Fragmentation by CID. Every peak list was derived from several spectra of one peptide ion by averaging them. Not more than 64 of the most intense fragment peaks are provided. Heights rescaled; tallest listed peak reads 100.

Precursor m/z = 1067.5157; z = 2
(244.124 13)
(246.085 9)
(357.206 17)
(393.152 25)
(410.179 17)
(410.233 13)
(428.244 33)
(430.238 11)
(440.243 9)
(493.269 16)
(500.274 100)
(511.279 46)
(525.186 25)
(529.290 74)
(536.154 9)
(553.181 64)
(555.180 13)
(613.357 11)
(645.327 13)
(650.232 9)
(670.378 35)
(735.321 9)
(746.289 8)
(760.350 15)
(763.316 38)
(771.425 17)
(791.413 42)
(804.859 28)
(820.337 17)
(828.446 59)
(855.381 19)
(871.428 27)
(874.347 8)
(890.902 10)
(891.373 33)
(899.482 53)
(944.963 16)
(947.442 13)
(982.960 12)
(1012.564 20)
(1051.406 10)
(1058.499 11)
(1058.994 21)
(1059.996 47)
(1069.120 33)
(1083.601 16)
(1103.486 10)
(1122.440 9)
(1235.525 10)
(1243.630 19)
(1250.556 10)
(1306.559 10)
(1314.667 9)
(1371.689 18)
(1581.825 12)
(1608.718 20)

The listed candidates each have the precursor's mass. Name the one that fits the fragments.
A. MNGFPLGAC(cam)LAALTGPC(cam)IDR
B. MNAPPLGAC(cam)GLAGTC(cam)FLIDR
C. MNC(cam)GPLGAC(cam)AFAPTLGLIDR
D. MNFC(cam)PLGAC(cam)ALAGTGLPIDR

The answer is D. Matched b and y ions by option: 2 for A, 2 for B, 3 for C and 26 for D.

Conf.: high
Ions assigned:
b2 246.085
b3 393.152
y4 500.274
a4 525.186
b4-NH3 536.154
b4 553.181
y5 613.357
b5 650.232
y6 670.378
a6 735.321
b6-NH3 746.289
b6 763.316
y7 771.425
y16++ 791.413
b7 820.337
y8 828.446
y17++ 871.428
b8-NH3 874.347
b8 891.373
y9 899.482
y18++ 944.963
y10 1012.564
b9 1051.406
prec-H2O++ 1058.499
prec-NH3++ 1058.994
y11 1083.601
b10 1122.440
b11 1235.525
y12 1243.630
b12 1306.559
y13 1314.667
y14 1371.689
y16 1581.825